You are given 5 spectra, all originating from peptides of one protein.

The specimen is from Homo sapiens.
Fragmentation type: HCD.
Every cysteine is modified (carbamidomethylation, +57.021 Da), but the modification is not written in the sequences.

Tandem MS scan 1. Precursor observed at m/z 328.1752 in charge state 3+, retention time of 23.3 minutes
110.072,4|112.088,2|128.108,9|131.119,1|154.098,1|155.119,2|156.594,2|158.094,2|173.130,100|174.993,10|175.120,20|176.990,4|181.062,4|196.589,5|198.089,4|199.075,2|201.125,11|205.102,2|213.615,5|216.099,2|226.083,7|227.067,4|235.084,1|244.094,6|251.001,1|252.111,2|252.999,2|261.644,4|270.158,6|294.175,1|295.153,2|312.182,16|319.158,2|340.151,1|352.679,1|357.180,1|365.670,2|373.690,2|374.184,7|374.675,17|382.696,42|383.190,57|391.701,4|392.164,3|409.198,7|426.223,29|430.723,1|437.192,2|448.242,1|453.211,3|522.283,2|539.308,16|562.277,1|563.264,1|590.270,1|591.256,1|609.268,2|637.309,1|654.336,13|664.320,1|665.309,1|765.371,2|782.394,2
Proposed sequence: SIQDINHR - high
Peak assignments:
mz,ion
110.072,imm(H)
112.088,imm(R-17)
156.594,y2^2
158.094,y1-17
173.130,a2
175.120,y1
201.125,b2
205.102,y3-17^2
213.615,y3^2
216.099,internal QD-28
244.094,internal QD
252.111,internal NH
261.644,y4-17^2
270.158,y4^2
295.153,y2-17
312.182,y2
319.158,y5-17^2
357.180,internal IQD
382.696,y6-18^2
383.190,y6-17^2
391.701,y6^2
409.198,y3-17
426.223,y3
448.242,y7^2
522.283,y4-17
539.308,y4
637.309,y5-17
654.336,y5
765.371,y6-17
782.394,y6

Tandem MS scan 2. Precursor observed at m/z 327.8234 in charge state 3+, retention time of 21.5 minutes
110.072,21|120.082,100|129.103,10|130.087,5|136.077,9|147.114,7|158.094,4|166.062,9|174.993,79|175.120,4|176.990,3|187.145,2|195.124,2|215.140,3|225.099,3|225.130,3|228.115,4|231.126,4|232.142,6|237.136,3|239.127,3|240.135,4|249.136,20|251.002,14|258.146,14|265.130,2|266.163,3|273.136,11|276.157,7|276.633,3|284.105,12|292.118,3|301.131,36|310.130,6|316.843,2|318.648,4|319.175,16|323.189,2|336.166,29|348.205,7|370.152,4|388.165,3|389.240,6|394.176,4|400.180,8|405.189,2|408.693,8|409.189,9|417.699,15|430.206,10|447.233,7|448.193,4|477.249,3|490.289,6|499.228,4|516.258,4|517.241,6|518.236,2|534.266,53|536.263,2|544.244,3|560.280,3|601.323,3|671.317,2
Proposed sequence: FYHSQSGR - high
Peak assignments:
mz,ion
110.072,imm(H)
120.082,imm(F)
136.077,imm(Y)
158.094,y1-17
175.120,y1
225.099,internal HS
232.142,y2
273.136,internal YH-28
301.131,internal YH
319.175,y3
336.166,y6^2
370.152,internal YHS-18
388.165,internal YHS
408.693,y7-18^2
409.189,y7-17^2
417.699,y7^2
430.206,y4-17
447.233,y4
516.258,y5-18
517.241,y5-17
534.266,y5

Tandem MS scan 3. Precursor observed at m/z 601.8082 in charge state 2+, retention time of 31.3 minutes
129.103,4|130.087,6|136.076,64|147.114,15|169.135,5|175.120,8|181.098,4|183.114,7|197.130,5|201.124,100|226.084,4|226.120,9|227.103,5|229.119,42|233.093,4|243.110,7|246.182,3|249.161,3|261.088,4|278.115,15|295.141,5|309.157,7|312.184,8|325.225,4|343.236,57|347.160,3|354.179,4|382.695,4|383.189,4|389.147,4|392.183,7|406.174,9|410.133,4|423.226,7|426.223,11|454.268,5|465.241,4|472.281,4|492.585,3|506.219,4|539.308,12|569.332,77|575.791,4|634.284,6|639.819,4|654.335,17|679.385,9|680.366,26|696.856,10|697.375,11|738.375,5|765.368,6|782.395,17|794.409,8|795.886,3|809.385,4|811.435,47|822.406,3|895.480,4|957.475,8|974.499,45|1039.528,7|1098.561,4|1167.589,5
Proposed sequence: DLYNQPEPVK - high
Peak assignments:
mz,ion
129.103,y1-18
130.087,y1-17
136.076,imm(Y)
147.114,y1
169.135,internal PV-28
197.130,internal PV
201.124,a2
226.120,internal QP
227.103,internal PE
229.119,b2
243.110,internal NQ
246.182,y2
278.115,internal YN
325.225,y3-18
343.236,y3
392.183,b3
406.174,internal YNQ
423.226,internal PEPV
454.268,y4-18
472.281,y4
569.332,y5
634.284,b5
679.385,y6-18
680.366,y6-17
794.409,y7-17
811.435,y7
957.475,y8-17
974.499,y8

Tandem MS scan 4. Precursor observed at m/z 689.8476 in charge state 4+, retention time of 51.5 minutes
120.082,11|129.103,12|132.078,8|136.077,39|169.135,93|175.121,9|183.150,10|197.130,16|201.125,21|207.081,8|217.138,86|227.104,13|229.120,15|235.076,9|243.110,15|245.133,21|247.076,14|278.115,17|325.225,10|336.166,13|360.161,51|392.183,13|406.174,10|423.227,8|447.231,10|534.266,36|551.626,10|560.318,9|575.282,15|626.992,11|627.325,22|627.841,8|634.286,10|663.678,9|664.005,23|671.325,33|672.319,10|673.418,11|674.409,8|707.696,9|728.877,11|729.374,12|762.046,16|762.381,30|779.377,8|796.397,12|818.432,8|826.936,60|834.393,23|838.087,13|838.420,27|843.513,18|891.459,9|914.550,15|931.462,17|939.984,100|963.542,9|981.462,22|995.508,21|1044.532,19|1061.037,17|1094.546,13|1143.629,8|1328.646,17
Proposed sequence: IMDLYNQPEPVKSFLFYHSQSGR - high
Peak assignments:
mz,ion
120.082,imm(F)
136.077,imm(Y)
169.135,internal PV-28
175.121,y1
197.130,internal PV
201.125,internal DL-28
217.138,a2
227.104,internal PE
229.120,internal DL
243.110,internal NQ
245.133,b2
247.076,internal MD
278.115,internal YN
325.225,internal PVK
336.166,y6^2
360.161,b3
392.183,internal DLY
406.174,internal YNQ
423.227,internal PEPV
447.231,y4
534.266,y5
551.626,y14^3
626.992,y16^3
627.325,y16^3 M+1
671.325,y6
707.696,y18^3
728.877,y12^2
729.374,y12^2 M+1
762.046,y19^3
762.381,y19^3 M+1
826.936,y14^2
834.393,y7
838.087,y21^3
838.420,y21^3 M+1
891.459,y15^2
931.462,y16-17^2
939.984,y16^2
981.462,y8
995.508,y17-17^2
1061.037,y18^2
1094.546,y9
1328.646,y11

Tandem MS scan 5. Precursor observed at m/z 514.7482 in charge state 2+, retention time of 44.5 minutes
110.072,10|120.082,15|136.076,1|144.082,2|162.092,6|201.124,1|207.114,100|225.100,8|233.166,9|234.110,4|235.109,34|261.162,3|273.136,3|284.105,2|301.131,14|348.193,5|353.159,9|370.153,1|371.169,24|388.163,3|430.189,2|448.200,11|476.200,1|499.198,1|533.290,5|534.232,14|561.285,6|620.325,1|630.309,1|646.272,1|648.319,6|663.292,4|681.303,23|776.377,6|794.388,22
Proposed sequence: SFLFYHSQ - high
Peak assignments:
mz,ion
110.072,imm(H)
120.082,imm(F)
136.076,imm(Y)
207.114,a2
225.100,internal HS
233.166,internal FL-28
234.110,y2
235.109,b2
261.162,internal FL
273.136,internal YH-28
301.131,internal YH
348.193,b3
353.159,y3-18
370.153,internal YHS-18
371.169,y3
388.163,internal YHS
448.200,internal FYH
534.232,y4
561.285,internal LFYH
663.292,y5-18
681.303,y5
776.377,y6-18
794.388,y6

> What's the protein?
Interleukin-36 alpha (IL36A, Q9UHA7).

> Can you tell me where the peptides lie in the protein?
SIQDINHR (14-21), IMDLYNQPEPVKSFLFYHSQSGR (92-114), DLYNQPEPVK (94-103), SFLFYHSQ (104-111), FYHSQSGR (107-114).

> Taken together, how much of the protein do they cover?
31 of 158 residues covered (20%).